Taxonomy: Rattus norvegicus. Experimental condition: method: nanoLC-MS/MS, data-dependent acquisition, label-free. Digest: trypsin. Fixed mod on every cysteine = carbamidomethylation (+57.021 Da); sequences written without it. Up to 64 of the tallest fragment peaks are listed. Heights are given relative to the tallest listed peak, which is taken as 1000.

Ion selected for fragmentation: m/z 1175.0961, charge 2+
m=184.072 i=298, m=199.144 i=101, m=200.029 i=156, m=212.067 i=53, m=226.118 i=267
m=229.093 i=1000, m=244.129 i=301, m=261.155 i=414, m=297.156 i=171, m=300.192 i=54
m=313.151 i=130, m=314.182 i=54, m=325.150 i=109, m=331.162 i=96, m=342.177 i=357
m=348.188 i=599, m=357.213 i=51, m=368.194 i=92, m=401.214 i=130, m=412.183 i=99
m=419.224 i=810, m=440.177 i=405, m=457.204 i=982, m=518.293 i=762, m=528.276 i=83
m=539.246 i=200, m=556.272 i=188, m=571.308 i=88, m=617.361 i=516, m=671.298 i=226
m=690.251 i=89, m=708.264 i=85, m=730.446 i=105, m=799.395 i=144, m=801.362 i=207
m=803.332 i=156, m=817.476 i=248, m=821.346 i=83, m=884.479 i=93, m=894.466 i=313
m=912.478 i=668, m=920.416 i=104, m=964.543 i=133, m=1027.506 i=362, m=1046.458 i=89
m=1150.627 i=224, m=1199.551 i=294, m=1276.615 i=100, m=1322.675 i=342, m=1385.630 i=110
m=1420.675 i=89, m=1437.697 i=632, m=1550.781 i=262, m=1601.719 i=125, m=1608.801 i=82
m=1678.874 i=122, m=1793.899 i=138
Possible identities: unassigned
Neutral mass: 2348.178 Da